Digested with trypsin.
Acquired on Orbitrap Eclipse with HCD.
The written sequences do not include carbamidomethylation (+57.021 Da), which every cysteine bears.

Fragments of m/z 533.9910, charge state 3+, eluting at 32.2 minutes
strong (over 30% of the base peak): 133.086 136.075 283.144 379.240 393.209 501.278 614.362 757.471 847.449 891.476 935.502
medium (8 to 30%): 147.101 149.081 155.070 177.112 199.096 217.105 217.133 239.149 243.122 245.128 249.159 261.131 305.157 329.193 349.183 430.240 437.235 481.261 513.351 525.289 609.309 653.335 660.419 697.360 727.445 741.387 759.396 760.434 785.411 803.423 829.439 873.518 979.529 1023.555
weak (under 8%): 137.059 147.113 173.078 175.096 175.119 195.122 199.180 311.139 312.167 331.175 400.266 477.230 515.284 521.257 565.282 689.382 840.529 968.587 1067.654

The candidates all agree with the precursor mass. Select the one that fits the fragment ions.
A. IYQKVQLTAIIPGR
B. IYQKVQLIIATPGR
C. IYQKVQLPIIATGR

IYQKVQLIIATPGR (B). Matched b and y ions per candidate: 8 for A, 11 for B and 7 for C.

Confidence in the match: 99%
Assignments:
ion	m/z
y1	175.119
y3	329.193
y4	430.240
y5	501.278
y6	614.362
y7	727.445
y8	840.529
y9	968.587
y10	1067.654
b6	760.434
b7	873.518
y3-NH3	312.167
a2	249.159
imm(Y)	136.075